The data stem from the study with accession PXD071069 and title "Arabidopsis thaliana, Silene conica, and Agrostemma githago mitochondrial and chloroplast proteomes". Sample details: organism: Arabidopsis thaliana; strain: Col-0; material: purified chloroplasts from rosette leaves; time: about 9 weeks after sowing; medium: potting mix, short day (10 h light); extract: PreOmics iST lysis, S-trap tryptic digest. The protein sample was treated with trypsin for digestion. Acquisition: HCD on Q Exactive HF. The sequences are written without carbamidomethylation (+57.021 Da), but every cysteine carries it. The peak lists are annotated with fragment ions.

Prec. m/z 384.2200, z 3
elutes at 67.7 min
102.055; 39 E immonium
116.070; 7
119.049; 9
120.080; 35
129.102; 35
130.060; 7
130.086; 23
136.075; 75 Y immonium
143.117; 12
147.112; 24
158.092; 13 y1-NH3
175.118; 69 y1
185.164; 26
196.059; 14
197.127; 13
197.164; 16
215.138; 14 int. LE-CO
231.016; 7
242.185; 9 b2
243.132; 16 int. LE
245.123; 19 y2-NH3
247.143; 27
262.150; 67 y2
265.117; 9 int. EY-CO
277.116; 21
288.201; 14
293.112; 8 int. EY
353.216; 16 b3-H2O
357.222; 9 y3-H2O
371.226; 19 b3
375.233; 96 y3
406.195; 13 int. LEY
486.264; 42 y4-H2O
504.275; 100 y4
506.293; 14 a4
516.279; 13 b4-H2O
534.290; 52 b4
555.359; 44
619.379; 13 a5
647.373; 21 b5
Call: KLEYLELSR (confident, 99%)
Modified residues: none
Calculated mass: 1149.6394 Da
Matched intensity: 69%
Bond coverage: 7 of 8
Order not fixed by the main ion series: K1-L2